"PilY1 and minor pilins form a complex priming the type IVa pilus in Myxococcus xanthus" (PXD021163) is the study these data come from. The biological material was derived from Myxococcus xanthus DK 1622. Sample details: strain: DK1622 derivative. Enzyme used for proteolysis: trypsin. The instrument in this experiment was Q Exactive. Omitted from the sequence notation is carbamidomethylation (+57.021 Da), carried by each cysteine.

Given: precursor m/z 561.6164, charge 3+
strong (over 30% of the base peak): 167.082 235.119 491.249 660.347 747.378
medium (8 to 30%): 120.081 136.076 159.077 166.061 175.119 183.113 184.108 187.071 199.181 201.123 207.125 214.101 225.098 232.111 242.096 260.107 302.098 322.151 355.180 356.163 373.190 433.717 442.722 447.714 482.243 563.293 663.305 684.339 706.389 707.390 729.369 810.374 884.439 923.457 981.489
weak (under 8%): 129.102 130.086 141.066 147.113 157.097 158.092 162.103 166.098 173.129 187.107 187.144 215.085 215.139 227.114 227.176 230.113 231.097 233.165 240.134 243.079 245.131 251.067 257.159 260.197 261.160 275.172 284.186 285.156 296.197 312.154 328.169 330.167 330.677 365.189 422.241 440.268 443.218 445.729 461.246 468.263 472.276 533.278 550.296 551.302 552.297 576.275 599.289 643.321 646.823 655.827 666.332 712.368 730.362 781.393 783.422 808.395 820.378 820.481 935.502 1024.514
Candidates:
  QMLLTDPHSPPQYR, probability 99%
Elemental formula: C74H115N21O22S | Calculated mass: 1681.8246 Da | Bond coverage: 9 of 13 | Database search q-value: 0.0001 | Protein match: Peptidase, M13 (Neprilysin) family (MXAN_3160, Q1D7L0)
Marked peaks:
235.119,int PH
660.347,y5
747.378,y6
491.249,y8^2
684.339,b6-18
482.243,y8-18^2
442.722,y7^2
242.096,b2-18
729.369,y6-18
433.717,y7-18^2
355.180,b3-18
225.098,int HS
322.151,int PHS
981.489,y8
207.125,int PH-28
232.111,a2
199.181,int LL-28
373.190,b3
175.119,y1
356.163,b3-17
136.076,immonium Y
260.107,b2
884.439,y7
563.293,y4
227.176,int LL
599.289,y10^2
655.827,y11^2
468.263,b4-18
712.368,y12^2
330.677,y5^2
243.079,b2-17
215.139,int LT
187.144,int LT-28
312.154,int LTD-18
643.321,y5-17
158.092,y1-17
365.189,y6-18^2
646.823,y11-18^2
245.131,int ML
330.167,int LTD
781.393,b7-18
Probable second peptide in the scan: DADIGVQFQK [z=2] - y1 147.113, b2 187.071, y2 275.172, b3 302.098, y3 422.241, y4 550.296, y6 706.389